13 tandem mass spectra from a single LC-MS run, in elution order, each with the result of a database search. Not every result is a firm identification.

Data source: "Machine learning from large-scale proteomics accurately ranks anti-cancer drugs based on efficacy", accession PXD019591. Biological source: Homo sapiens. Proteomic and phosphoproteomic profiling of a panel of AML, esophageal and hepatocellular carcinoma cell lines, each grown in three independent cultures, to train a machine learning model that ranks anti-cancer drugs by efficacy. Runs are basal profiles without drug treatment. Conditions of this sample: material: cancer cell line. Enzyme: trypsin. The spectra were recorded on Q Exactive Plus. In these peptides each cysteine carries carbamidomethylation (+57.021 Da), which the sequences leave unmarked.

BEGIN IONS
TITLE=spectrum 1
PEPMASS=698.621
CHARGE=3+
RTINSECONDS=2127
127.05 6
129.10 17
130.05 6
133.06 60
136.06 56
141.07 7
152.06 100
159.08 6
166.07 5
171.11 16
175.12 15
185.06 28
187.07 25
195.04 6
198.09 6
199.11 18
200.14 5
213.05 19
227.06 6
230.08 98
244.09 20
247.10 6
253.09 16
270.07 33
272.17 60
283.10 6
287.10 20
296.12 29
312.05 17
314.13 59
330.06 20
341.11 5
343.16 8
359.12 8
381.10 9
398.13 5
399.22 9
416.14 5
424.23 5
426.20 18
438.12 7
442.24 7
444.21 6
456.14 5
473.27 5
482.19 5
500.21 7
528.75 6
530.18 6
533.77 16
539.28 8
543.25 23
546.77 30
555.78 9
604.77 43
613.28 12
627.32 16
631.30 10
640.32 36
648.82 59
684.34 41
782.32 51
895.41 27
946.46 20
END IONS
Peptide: no peptide assigned

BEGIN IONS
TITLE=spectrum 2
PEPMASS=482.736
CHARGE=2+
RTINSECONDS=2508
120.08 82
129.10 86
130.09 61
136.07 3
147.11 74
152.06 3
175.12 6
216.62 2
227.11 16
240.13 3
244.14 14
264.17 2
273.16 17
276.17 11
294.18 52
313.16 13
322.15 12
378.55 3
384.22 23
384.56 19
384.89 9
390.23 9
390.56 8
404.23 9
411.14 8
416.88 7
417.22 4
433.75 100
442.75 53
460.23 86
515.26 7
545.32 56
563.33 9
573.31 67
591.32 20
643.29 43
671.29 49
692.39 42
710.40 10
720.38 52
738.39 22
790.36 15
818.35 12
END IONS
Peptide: SRS(ph)FIFK
How sure: 0.95
Peak annotations: 120.08 imm. F | 129.10 y1-H2O+ | 130.09 y1-NH3+ | 147.11 y1+ | 227.11 b2-NH3+ | 244.14 b2+ | 276.17 y2-H2O+ | 294.18 y2+ | 313.16 b3-H3PO4+ | 390.23 y6-H3PO4++ | 411.14 b3+ | 433.75 precursor-H3PO4++ | 460.23 b4-H3PO4+ | 573.31 b5-H3PO4+ | 643.29 a5+ | 671.29 b5+ | 720.38 b6-H3PO4+ | 790.36 a6+ | 818.35 b6+

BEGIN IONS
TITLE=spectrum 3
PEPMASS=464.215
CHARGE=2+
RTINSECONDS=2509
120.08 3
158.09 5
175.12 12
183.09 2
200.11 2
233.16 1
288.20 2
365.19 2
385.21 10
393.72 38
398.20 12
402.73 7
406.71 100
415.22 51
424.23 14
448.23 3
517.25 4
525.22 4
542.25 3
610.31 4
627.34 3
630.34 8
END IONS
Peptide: AAT(ph)RCLR
How sure: 0.60
Peak annotations: 158.09 y1-NH3+ | 175.12 y1+ | 288.20 y2+ | 415.22 precursor-H3PO4++ | 448.23 y3+ | 542.25 b5-H3PO4+

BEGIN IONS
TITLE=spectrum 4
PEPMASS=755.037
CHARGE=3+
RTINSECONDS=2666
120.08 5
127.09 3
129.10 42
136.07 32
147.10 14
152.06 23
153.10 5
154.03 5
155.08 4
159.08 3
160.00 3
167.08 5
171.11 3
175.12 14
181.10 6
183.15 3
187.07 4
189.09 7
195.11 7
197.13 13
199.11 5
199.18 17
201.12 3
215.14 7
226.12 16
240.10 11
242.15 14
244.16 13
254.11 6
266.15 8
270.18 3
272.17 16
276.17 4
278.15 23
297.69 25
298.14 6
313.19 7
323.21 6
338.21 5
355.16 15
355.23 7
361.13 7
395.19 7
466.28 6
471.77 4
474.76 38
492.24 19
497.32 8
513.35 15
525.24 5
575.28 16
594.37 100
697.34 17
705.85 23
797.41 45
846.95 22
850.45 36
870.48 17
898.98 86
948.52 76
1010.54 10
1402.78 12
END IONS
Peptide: unidentified

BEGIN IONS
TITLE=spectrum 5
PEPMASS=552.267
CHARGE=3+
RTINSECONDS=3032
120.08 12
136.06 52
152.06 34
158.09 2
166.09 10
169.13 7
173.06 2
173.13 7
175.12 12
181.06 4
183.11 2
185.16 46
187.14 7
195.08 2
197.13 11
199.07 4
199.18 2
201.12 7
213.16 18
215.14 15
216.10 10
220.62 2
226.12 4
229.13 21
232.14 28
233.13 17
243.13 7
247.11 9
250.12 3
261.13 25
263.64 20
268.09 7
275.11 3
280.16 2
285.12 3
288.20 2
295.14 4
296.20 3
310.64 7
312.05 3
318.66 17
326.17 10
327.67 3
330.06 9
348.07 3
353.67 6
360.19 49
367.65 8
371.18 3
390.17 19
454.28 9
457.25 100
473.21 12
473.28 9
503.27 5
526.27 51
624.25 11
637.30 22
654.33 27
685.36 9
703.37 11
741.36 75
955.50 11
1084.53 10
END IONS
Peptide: unknown

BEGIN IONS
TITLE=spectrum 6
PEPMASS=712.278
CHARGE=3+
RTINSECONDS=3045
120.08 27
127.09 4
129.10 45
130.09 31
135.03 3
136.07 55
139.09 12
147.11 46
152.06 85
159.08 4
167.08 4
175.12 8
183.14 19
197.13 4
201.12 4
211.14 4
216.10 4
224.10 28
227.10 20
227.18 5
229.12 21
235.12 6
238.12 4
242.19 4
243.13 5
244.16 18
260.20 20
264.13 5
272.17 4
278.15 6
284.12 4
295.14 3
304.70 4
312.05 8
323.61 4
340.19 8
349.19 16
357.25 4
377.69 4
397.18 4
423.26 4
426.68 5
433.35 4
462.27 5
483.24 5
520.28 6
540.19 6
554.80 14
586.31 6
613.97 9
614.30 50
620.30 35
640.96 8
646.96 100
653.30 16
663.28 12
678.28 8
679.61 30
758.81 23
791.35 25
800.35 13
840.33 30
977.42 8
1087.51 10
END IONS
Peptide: unknown

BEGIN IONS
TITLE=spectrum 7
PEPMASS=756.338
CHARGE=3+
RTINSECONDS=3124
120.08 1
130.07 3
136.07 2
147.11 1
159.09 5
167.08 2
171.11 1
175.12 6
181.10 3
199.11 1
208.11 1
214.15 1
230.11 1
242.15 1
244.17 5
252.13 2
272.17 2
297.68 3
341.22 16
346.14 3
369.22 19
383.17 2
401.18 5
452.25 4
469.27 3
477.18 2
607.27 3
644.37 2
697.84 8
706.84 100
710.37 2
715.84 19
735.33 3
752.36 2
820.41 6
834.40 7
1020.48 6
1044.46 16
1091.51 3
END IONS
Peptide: QTLS(ph)PDQQPTAWSYDQPPK
How sure: 0.95
Peak annotations: 147.11 y1+ | 159.09 imm. W | 171.11 y3++ | 230.11 b2+ | 244.17 y2+ | 341.22 y3+ | 452.25 y4-NH3+ | 469.27 y4+ | 752.36 b7-H3PO4+ | 834.40 y7+ | 1020.48 y8+ | 1091.51 y9+

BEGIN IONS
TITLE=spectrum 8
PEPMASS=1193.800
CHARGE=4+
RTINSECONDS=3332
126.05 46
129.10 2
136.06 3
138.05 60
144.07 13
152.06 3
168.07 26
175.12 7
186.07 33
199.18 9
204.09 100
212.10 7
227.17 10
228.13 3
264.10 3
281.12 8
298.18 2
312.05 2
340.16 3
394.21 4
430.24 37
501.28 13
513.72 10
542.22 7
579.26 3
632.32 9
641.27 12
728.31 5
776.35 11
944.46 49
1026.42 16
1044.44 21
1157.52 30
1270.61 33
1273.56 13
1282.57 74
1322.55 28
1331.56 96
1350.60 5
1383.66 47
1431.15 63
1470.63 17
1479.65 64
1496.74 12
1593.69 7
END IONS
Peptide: unknown

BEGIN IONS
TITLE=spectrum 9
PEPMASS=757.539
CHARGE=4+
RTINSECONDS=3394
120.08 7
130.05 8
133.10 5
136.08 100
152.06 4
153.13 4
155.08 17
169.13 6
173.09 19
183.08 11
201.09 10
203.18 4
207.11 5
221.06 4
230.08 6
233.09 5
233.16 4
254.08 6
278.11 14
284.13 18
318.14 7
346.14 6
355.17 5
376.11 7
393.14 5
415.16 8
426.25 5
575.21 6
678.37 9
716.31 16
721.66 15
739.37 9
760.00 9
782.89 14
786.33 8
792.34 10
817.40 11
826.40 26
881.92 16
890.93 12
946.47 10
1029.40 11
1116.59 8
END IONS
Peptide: none found

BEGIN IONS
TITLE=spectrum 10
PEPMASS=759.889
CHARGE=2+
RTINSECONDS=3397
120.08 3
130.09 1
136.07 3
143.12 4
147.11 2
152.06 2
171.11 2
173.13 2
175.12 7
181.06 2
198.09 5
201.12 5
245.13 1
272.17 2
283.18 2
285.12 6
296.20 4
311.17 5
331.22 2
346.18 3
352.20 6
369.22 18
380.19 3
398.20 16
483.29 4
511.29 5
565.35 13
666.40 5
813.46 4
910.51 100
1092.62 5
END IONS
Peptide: LSQS(ph)IPFTPVPPR
How sure: 0.98
Peak annotations: 120.08 imm. F | 173.13 a2+ | 175.12 y1+ | 201.12 b2+ | 245.13 int PF | 272.17 y2+ | 311.17 b3-H2O+ | 346.18 int PFT | 352.20 y3-NH3+ | 369.22 y3+ | 398.20 b4-H3PO4+ | 511.29 b5-H3PO4+ | 565.35 y5+ | 666.40 y6+ | 813.46 y7+ | 910.51 y8+ | 1092.62 y10-H3PO4+

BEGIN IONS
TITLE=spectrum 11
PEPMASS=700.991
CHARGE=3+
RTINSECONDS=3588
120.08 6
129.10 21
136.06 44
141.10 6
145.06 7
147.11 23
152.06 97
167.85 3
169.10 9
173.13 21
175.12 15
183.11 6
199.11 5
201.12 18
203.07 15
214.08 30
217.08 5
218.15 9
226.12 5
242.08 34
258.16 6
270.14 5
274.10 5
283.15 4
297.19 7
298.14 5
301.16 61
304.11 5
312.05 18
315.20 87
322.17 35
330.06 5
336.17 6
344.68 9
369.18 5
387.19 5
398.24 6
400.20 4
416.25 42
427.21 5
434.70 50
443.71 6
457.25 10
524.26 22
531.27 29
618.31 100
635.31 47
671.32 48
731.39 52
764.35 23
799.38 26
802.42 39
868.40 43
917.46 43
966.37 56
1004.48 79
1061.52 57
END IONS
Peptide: unassigned

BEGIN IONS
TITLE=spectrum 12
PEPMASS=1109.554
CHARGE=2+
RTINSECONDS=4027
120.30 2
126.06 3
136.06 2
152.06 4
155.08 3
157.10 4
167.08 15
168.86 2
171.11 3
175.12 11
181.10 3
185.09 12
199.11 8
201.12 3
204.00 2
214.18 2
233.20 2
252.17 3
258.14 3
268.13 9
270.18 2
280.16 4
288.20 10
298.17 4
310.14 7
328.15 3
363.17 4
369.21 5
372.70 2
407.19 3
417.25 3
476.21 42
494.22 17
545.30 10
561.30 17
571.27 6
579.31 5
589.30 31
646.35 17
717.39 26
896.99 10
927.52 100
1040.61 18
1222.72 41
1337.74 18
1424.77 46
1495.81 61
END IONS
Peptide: EPTPSIASDIS(ph)LPIATQELR
How sure: 0.99
Peak annotations: 157.10 int PS-CO | 167.08 int PS-H2O | 175.12 y1+ | 185.09 int PS | 199.11 a2+ | 201.12 int SI | 280.16 int PSI-H2O | 288.20 y2+ | 298.17 int PSI | 310.14 b3-H2O+ | 328.15 b3+ | 369.21 int PSIA | 407.19 b4-H2O+ | 417.25 y3+ | 494.22 b5-H2O+ | 545.30 y4+ | 571.27 int PSIASD | 646.35 y5+ | 717.39 y6+ | 896.99 y17-H3PO4++ | 927.52 y8+ | 1040.61 y9+ | 1222.72 y11-H3PO4+ | 1337.74 y12-H3PO4+ | 1424.77 y13-H3PO4+ | 1495.81 y14-H3PO4+

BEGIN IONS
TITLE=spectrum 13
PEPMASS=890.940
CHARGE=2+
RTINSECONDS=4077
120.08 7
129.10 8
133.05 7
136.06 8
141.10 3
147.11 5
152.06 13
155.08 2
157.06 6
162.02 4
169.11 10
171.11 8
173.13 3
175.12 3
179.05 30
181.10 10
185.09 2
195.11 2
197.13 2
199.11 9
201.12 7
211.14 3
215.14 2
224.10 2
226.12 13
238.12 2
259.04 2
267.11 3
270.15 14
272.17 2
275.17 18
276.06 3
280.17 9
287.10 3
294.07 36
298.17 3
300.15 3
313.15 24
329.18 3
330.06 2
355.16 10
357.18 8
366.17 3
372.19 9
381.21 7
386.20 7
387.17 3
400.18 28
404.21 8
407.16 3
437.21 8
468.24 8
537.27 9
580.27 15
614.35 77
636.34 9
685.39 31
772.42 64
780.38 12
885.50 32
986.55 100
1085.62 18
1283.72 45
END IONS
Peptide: no reliable match